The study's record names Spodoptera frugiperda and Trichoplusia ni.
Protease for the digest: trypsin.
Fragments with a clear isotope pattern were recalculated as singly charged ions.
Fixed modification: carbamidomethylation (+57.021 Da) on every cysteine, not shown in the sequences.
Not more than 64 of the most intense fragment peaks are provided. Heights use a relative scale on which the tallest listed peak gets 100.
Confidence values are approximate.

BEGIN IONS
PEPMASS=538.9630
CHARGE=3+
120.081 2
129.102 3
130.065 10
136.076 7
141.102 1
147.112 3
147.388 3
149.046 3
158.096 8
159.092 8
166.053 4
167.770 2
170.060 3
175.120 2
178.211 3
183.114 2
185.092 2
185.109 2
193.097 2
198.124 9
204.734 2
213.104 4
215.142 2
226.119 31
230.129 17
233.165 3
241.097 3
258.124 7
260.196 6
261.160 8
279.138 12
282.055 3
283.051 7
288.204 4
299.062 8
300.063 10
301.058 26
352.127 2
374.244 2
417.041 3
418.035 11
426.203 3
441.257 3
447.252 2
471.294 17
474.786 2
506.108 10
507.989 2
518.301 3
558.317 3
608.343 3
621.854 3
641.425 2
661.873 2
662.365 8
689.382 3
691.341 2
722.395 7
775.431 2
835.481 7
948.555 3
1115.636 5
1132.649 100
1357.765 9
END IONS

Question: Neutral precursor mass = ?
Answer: (m/z − 1.00728) × 3 = 1613.867 Da.

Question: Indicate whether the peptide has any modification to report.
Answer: Nope.

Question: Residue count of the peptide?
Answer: 14 residues.

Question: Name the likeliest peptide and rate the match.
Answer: WAPQPSILNHPNLK
How sure: 0.99
Could also be: n/a

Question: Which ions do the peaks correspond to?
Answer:
  147.112 y1 +K
  260.196 y2 +L
  374.244 y3 +N
  471.294 y4 +P
  608.343 y5 +H
  722.395 y6 +N
  835.481 y7 +L
  948.555 y8 +I
  474.786 y8(2+)
  518.301 y9(2+) +S
  1132.649 y10 +P
  1357.765 y12 +PQ
  258.124 b2 +WA
  129.102 y1-18
  1115.636 y10-17
  558.317 y10-17(2+)
  621.854 y11-18(2+)
  230.129 a2
  185.092 int PS
  198.124 int PQ-28
  226.119 int PQ
  662.365 int PSILNH
  159.092 imm(W)

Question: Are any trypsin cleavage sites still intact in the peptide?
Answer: No missed sites.

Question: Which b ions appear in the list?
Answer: b2.